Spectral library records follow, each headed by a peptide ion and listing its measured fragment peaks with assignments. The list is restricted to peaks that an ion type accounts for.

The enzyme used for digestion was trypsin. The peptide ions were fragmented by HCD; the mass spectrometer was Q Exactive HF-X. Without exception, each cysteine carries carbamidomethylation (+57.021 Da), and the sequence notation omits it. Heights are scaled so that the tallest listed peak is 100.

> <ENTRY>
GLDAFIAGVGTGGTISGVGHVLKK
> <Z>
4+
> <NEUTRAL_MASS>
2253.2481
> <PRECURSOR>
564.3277
m/z | norm. int. (%) | assignment
--- | --- | ---
120.083 | 62 | imm. F
129.104 | 37 | y1-18
130.088 | 6 | y1-17
131.084 | 7 | int(GT-28)
143.120 | 100 | a2
147.115 | 16 | y1
157.100 | 7 | int(GV)
157.136 | 12 | int(IA-28)
159.079 | 13 | int(GT)
171.115 | 41 | b2
185.132 | 9 | int(IA)
185.168 | 20 | int(VL-28)
187.074 | 9 | int(DA)
191.121 | 6 | int(AF-28)
201.126 | 11 | int(IS)
213.163 | 14 | int(VL)
219.116 | 9 | int(AF)
228.138 | 7 | int(AGV)
229.121 | 8 | int(LD)
233.168 | 21 | int(FI-28)
261.164 | 11 | int(FI)
275.212 | 11 | y2
286.144 | 27 | b3
332.202 | 7 | int(AFI)
334.144 | 36 | int(DAF)
357.182 | 10 | b4
388.297 | 10 | y3
447.232 | 9 | int(LDAF)
462.793 | 9 | y9^2
476.259 | 7 | a5
504.253 | 11 | b5
519.334 | 6 | y10^2
598.372 | 10 | y12^2
617.341 | 7 | b6
617.878 | 6 | y13-18^2
626.882 | 32 | y13^2
677.407 | 12 | y14^2
681.456 | 12 | y6
696.914 | 30 | y15-18^2
705.917 | 63 | y15^2
745.390 | 11 | b8
755.446 | 6 | y16^2
774.957 | 22 | y17-18^2
783.962 | 23 | y17^2
810.476 | 28 | y18-18^2
819.484 | 22 | y18^2
837.545 | 14 | y8
924.579 | 32 | y9
1037.659 | 8 | y10
Estimated confidence: 99%

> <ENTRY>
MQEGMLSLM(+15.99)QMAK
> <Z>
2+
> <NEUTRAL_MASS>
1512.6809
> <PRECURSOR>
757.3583
m/z | norm. int. (%) | assignment
--- | --- | ---
101.073 | 15 | imm. Q
102.057 | 25 | imm. E
104.055 | 100 | imm. M
129.104 | 47 | y1-18
130.088 | 20 | y1-17
147.115 | 44 | y1
201.126 | 30 | y2-17
218.153 | 40 | y2
243.083 | 37 | b2-17
260.110 | 92 | b2
389.152 | 20 | b3
429.147 | 16 | b4-17
477.254 | 15 | y4
624.287 | 16 | y5
737.381 | 16 | y6
760.416 | 19 | y7-64
824.411 | 58 | y7
937.492 | 51 | y8
1061.565 | 22 | y10-64
1125.562 | 37 | y10
1190.600 | 28 | y11-64
1254.605 | 42 | y11
Estimated confidence: 98%

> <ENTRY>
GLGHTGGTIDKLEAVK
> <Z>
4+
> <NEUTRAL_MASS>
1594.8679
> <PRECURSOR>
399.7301
m/z | norm. int. (%) | assignment
--- | --- | ---
110.073 | 6 | imm. H
129.104 | 42 | y1-18
130.088 | 22 | y1-17
143.120 | 100 | a2
147.115 | 39 | y1
171.115 | 15 | b2
246.185 | 14 | y2
296.139 | 6 | int(GHT)
314.176 | 4 | int(LEA)
317.223 | 6 | y3
344.229 | 4 | y6^2
401.742 | 7 | y7^2
446.268 | 7 | y4
475.934 | 16 | y14^3
559.354 | 13 | y5
565.831 | 6 | y11^2
607.351 | 5 | y12-18^2
616.357 | 14 | y12^2
802.478 | 10 | y7
Estimated confidence: 99%